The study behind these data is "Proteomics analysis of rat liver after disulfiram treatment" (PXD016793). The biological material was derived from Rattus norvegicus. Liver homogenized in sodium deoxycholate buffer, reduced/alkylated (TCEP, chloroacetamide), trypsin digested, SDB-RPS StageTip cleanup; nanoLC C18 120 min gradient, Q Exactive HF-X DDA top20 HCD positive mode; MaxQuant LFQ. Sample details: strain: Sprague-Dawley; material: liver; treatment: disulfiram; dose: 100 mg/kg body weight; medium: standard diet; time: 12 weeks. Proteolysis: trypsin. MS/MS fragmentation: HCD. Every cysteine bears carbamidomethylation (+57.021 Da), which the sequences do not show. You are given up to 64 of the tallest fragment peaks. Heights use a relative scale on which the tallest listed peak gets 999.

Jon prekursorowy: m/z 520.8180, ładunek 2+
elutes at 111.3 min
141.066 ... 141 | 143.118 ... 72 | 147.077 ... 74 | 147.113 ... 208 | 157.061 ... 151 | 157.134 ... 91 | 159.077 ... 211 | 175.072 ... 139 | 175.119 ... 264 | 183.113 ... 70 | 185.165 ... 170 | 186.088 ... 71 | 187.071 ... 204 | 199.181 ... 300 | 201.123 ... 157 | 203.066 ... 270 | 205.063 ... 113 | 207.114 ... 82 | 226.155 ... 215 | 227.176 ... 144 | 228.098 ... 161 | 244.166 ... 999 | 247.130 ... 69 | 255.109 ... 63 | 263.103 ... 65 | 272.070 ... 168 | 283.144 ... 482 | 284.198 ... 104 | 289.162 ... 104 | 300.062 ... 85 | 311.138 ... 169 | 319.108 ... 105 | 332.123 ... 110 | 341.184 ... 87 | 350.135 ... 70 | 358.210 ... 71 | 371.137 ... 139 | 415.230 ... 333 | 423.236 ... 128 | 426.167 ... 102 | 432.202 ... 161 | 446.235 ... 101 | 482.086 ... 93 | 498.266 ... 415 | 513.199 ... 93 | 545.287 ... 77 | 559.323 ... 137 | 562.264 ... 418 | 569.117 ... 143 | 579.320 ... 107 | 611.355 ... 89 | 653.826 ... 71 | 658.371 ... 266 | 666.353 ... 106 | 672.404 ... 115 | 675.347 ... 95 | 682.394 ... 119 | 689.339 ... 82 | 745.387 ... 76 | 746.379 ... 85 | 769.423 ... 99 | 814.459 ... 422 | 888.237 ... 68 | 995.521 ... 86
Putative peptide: LLGVLLPCR - 0.99
Monoisotopic mass: 1039.6212 Da
Precursor error: +0.2 ppm
Taxon: Rattus norvegicus
Neutral mass: 1039.621 Da
Residues the ladder does not order: P7-C8
Ions assigned:
141.066 ... 141 unknown | 143.118 ... 72 unknown | 147.077 ... 74 unknown | 147.113 ... 208 unknown | 157.061 ... 151 unknown | 157.134 ... 91 unknown | 159.077 ... 211 unknown | 175.072 ... 139 unknown | 175.119 ... 264 y1 | 183.113 ... 70 unknown | 185.165 ... 170 unknown | 186.088 ... 71 unknown | 187.071 ... 204 unknown | 199.181 ... 300 a2 | 201.123 ... 157 unknown | 203.066 ... 270 unknown | 205.063 ... 113 unknown | 207.114 ... 82 unknown | 226.155 ... 215 unknown | 227.176 ... 144 b2 | 228.098 ... 161 unknown | 244.166 ... 999 unknown | 247.130 ... 69 unknown | 255.109 ... 63 unknown | 263.103 ... 65 unknown | 272.070 ... 168 unknown | 283.144 ... 482 unknown | 284.198 ... 104 b3 | 289.162 ... 104 unknown | 300.062 ... 85 unknown | 311.138 ... 169 unknown | 319.108 ... 105 unknown | 332.123 ... 110 unknown | 341.184 ... 87 unknown | 350.135 ... 70 unknown | 358.210 ... 71 unknown | 371.137 ... 139 unknown | 415.230 ... 333 unknown | 423.236 ... 128 unknown | 426.167 ... 102 unknown | 432.202 ... 161 y3 | 446.235 ... 101 unknown | 482.086 ... 93 unknown | 498.266 ... 415 unknown | 513.199 ... 93 unknown | 545.287 ... 77 y4 | 559.323 ... 137 unknown | 562.264 ... 418 unknown | 569.117 ... 143 unknown | 579.320 ... 107 unknown | 611.355 ... 89 unknown | 653.826 ... 71 unknown | 658.371 ... 266 y5 | 666.353 ... 106 unknown | 672.404 ... 115 unknown | 675.347 ... 95 unknown | 682.394 ... 119 unknown | 689.339 ... 82 unknown | 745.387 ... 76 unknown | 746.379 ... 85 unknown | 769.423 ... 99 unknown | 814.459 ... 422 y7 | 888.237 ... 68 unknown | 995.521 ... 86 unknown